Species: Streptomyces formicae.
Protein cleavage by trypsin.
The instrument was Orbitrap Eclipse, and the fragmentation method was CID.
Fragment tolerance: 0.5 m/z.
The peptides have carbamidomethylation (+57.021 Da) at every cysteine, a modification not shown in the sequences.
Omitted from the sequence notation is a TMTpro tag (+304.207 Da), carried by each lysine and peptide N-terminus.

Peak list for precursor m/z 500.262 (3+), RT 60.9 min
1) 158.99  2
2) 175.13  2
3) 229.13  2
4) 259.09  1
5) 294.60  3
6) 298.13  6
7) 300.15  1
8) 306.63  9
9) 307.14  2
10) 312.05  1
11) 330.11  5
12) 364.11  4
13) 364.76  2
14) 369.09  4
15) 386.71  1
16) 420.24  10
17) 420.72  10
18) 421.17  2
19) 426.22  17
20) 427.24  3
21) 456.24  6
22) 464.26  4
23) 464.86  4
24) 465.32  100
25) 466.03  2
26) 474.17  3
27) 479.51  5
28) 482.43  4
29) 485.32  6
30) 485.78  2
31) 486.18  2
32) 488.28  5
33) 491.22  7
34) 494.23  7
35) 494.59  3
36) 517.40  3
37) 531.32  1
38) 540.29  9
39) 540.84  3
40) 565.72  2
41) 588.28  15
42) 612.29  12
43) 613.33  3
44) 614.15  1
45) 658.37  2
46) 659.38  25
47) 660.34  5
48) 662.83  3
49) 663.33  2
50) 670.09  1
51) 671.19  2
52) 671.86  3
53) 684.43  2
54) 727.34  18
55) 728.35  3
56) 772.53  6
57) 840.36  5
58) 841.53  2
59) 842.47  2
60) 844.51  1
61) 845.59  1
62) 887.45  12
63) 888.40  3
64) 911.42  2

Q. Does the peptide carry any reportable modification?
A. No, none to report.

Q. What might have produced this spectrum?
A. DPAALDWGGHR, probability 99%

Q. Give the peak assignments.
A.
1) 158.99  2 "?"
2) 175.13  2 "?"
3) 229.13  2 "?"
4) 259.09  1 "?"
5) 294.60  3 "?"
6) 298.13  6 "?"
7) 300.15  1 "?"
8) 306.63  9 "y5++"
9) 307.14  2 "?"
10) 312.05  1 "?"
11) 330.11  5 "?"
12) 364.11  4 "y6++"
13) 364.76  2 "?"
14) 369.09  4 "?"
15) 386.71  1 "?"
16) 420.24  10 "b1+"
17) 420.72  10 "y7++"
18) 421.17  2 "?"
19) 426.22  17 "y4+"
20) 427.24  3 "y4+ 13C"
21) 456.24  6 "y8++"
22) 464.26  4 "?"
23) 464.86  4 "?"
24) 465.32  100 "?"
25) 466.03  2 "?"
26) 474.17  3 "?"
27) 479.51  5 "?"
28) 482.43  4 "?"
29) 485.32  6 "?"
30) 485.78  2 "?"
31) 486.18  2 "?"
32) 488.28  5 "?"
33) 491.22  7 "?"
34) 494.23  7 "?"
35) 494.59  3 "?"
36) 517.40  3 "b2+"
37) 531.32  1 "?"
38) 540.29  9 "y10++"
39) 540.84  3 "?"
40) 565.72  2 "?"
41) 588.28  15 "b3+"
42) 612.29  12 "y5+"
43) 613.33  3 "y5+ 13C"
44) 614.15  1 "?"
45) 658.37  2 "?"
46) 659.38  25 "b4+"
47) 660.34  5 "b4+ 13C"
48) 662.83  3 "b10++"
49) 663.33  2 "?"
50) 670.09  1 "?"
51) 671.19  2 "?"
52) 671.86  3 "?"
53) 684.43  2 "?"
54) 727.34  18 "y6+"
55) 728.35  3 "y6+ 13C"
56) 772.53  6 "b5+"
57) 840.36  5 "y7+"
58) 841.53  2 "y7+ 13C"
59) 842.47  2 "?"
60) 844.51  1 "?"
61) 845.59  1 "?"
62) 887.45  12 "b6+"
63) 888.40  3 "b6+ 13C"
64) 911.42  2 "y8+"